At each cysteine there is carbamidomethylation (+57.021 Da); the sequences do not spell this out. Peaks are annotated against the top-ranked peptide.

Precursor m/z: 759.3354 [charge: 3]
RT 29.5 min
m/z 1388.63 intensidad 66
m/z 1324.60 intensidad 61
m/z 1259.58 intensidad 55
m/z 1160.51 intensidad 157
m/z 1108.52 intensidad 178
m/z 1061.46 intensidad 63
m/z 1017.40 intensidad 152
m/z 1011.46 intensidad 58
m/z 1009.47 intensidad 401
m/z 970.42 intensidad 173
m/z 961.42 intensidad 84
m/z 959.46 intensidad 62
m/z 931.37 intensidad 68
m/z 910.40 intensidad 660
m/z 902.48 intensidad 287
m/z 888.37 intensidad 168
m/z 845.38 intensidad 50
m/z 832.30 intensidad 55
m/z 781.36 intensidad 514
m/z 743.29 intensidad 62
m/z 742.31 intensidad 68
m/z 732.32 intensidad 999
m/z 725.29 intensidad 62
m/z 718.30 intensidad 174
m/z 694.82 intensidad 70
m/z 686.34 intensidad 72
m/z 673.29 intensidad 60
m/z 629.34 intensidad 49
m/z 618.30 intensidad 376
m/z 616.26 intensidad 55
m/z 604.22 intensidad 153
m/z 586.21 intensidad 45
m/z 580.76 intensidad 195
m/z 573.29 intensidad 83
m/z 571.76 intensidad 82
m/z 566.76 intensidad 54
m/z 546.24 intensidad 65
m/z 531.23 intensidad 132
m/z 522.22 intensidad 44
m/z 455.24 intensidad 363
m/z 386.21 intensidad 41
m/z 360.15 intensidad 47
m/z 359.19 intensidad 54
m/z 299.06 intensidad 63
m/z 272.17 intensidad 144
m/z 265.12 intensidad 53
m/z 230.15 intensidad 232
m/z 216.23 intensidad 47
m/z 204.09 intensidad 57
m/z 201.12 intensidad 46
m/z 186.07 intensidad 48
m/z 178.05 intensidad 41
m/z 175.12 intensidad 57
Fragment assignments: no assignments
Best hit: no confident match
Observed mass: 2274.984 Da

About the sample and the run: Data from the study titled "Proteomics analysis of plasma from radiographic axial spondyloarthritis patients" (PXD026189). Sample source (organism): Homo sapiens. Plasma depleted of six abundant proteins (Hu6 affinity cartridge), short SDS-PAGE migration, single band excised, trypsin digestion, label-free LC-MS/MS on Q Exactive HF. Recorded for this sample: material: depleted plasma; treatment: adalimumab; clinical group: axial spondyloarthritis, non-responder. Proteins were cut into peptides with trypsin. The data come from Q Exactive HF.